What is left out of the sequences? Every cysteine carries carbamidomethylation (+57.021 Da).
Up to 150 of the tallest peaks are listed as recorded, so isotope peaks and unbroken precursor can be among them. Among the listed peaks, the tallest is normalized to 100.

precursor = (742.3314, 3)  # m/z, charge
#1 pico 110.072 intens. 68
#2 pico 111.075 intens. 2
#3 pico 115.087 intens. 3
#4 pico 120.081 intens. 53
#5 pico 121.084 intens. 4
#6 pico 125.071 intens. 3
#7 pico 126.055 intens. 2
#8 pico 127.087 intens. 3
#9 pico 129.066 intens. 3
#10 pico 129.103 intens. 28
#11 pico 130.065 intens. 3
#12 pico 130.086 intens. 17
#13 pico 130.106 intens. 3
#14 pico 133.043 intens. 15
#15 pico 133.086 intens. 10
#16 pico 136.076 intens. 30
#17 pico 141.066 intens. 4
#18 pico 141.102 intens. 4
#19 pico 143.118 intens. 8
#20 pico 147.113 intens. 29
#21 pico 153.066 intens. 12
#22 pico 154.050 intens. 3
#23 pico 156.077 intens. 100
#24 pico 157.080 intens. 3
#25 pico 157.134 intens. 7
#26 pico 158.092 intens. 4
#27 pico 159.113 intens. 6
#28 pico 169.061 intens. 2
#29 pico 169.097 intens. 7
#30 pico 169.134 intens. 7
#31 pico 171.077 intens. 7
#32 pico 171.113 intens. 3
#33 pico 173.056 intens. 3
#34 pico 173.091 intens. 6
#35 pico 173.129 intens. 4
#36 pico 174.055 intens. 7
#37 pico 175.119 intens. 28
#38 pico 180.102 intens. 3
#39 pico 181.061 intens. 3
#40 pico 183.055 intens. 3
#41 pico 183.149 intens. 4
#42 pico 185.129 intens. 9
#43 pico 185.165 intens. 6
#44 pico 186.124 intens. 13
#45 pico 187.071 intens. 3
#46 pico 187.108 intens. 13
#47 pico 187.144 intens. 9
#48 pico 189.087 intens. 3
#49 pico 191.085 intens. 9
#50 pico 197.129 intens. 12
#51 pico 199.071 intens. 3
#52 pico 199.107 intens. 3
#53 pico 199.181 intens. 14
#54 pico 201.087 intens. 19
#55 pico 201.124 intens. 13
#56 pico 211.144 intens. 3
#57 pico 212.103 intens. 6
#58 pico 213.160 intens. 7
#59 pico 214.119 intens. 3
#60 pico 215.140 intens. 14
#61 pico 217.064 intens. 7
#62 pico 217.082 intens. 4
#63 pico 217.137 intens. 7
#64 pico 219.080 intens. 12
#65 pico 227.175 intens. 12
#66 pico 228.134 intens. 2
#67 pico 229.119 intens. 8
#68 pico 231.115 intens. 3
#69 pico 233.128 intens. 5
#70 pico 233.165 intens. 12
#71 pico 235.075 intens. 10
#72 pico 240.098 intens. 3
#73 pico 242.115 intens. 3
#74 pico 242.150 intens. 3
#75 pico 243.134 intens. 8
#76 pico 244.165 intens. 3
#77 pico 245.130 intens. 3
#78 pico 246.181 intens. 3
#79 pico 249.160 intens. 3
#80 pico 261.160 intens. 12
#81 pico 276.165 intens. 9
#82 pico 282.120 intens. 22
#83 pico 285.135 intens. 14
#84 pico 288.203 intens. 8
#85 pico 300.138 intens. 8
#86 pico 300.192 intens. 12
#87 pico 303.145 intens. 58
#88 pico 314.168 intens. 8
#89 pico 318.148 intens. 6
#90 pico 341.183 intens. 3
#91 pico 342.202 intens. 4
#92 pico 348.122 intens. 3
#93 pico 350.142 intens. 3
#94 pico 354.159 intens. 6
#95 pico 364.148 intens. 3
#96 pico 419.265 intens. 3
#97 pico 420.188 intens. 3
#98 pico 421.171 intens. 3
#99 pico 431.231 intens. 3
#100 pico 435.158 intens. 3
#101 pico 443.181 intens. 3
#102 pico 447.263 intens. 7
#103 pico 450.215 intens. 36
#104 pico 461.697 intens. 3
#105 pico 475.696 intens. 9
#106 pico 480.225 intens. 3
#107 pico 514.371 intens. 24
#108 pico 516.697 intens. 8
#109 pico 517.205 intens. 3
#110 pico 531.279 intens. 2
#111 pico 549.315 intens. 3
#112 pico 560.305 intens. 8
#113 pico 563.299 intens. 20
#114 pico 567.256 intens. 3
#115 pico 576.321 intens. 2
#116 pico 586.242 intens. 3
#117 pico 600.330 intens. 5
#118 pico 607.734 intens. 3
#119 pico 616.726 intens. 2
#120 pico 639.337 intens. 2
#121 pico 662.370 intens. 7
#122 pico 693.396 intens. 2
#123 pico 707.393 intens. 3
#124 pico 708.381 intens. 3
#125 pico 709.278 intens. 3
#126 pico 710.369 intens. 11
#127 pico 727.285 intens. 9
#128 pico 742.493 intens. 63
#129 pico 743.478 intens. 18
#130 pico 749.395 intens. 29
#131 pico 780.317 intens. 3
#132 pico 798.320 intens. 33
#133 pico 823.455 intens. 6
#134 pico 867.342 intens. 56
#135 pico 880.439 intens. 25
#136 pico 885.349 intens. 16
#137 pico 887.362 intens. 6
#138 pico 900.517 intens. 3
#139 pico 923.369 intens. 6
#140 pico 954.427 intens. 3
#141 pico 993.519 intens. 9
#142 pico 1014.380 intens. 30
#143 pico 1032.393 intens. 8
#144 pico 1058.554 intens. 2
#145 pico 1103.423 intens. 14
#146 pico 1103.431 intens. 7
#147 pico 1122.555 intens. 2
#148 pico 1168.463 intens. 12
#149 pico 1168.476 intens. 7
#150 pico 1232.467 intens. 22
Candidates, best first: {"SGHPTSCASM(+15.99)AEIMSVLFFH": 0.99}
Elemental formula: C96H145N25O30S3; Precursor mass error: -1.2 ppm; Cleavages seen: 16 of 19; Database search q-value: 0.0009; Measured neutral mass: 2223.972 Da; Specificity: one end was not made by the enzyme; Order taken from the database: S1-H3, P4-T5
Identified fragments: y1 +H (156.077), y2 +F (303.145), y3 +F (450.215), y4 +L (563.299), y5 +V (662.370), y6 +S (749.395), y7 +M (880.439), y8 +I (993.519), y9 +E (1122.555), b3 +SGH (282.120), b5 +PT (480.225), b6 +S (567.256), b7 +C (727.285), b7^2 (364.148), b8 +A (798.320), b9 +S (885.349), b9^2 (443.181), b10 +M(+15.99) (1032.393), b10^2 (516.697), b11 +A (1103.423), b12 +E (1232.467), y2-H2O (285.135), b7-H2O (709.278), b8-H2O (780.317), b9-H2O (867.342), b10-H2O (1014.380), b12-CH4SO (1168.476), b12-H2O^2 (607.734), SV-CO internal (159.113), SV-H2O internal (169.097), TS-H2O internal (171.077), PT-CO internal (171.113), AE-CO internal (173.091), VL-CO internal (185.165), SV internal (187.108), TS internal (189.087), M(+15.99)A-CO internal (191.085), PT internal (199.107), AE internal (201.087), VL internal (213.160), EI-CO internal (215.140), SM(+15.99)-H2O internal (217.064), IM-CO internal (217.137), M(+15.99)A internal (219.080), LF-CO internal (233.165), SM(+15.99) internal (235.075), EI internal (243.134), IM internal (245.130), LF internal (261.160), MSV-H2O internal (300.138), SVL internal (300.192), MSV internal (318.148), M(+15.99)AE internal (348.122), IMSV internal (431.231), SM(+15.99)AE internal (435.158), SVLF internal (447.263), PTSCA internal (517.205), H immonium (110.072), F immonium (120.081), C(cam) immonium (133.043), H immonium isotope (111.075), F immonium isotope (121.084), y1 isotope (157.080)

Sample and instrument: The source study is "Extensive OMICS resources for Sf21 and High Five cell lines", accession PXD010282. The study's record names Spodoptera frugiperda and Trichoplusia ni. Sample details: strain: Sf21; material: cells; extract: tryptic peptides, high pH reversed-phase prefractionated; method: MaxQuant Andromeda peak list, HCD FTMS. The proteins underwent trypsin digestion. Fragment peaks have been charge-reduced to 1+ wherever their charge could be determined.